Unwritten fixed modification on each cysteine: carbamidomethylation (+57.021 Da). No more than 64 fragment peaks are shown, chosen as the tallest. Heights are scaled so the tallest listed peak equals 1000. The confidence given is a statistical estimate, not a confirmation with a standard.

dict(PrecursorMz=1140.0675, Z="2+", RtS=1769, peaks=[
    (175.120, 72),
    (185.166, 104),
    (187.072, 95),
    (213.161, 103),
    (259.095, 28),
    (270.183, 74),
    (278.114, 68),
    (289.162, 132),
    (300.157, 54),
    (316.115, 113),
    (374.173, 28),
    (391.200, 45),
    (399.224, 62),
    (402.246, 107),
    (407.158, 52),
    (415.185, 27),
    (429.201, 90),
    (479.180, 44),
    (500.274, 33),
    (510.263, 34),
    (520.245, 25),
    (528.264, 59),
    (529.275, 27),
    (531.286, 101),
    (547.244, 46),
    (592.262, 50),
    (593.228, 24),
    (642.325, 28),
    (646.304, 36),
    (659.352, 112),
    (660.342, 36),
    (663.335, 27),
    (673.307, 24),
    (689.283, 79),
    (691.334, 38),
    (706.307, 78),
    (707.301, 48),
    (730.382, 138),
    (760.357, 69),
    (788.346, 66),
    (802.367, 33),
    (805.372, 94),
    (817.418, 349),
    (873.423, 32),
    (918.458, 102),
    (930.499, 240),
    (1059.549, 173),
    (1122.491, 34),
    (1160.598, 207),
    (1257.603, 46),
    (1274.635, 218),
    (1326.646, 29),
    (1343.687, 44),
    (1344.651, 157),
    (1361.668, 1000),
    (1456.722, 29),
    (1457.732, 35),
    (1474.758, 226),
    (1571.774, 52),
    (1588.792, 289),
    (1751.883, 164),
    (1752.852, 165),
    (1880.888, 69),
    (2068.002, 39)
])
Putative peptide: VLGEEYNISNTELSAQEINR, 99%
Modifications: none
Share of listed intensity explained: 85%
Backbone bonds with an ion: 18 of 19
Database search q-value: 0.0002
Precursor neutral mass: 2278.120 Da
Order taken from the database: V1-L2
Marked peaks: 175.12 [y1], 185.17 [a2], 187.07 [int GE], 213.16 [b2], 259.10 [int EE], 270.18 [b3], 278.11 [int YN], 289.16 [y2], 300.16 [int LGE], 316.12 [int GEE], 391.20 [int YNI], 399.22 [b4], 402.25 [y3], 407.16 [int EYN], 429.20 [int LGEE], 479.18 [int GEEY], 500.27 [a5], 510.26 [b5-H2O], 520.25 [int EYNI], 528.26 [b5], 531.29 [y4], 642.33 [y5-NH3], 659.35 [y5], 663.34 [a6], 673.31 [b6-H2O], 691.33 [b6], 730.38 [y6], 788.35 [b7-NH3], 805.37 [b7], 817.42 [y7], 918.46 [b8], 930.50 [y8], 1059.55 [y9], 1160.60 [y10], 1257.60 [y11-NH3], 1274.64 [y11], 1344.65 [y12-NH3], 1361.67 [y12], 1456.72 [y13-H2O], 1457.73 [y13-NH3], 1474.76 [y13], 1571.77 [y14-NH3], 1588.79 [y14], 1751.88 [y15], 1880.89 [y16]

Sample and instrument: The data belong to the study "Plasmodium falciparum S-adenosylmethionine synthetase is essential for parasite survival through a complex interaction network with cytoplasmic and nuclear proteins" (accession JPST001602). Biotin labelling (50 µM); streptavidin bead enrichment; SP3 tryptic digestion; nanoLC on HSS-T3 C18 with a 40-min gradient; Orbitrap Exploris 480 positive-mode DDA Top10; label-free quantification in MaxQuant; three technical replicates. Conditions of this sample: organism: Plasmodium falciparum; strain: NF54; extract: streptavidin pull-down of biotinylated proteins; method: nanoLC-MS/MS Orbitrap Exploris 480 DDA positive mode. Proteins were proteolysed with trypsin. Precursors were fragmented using HCD.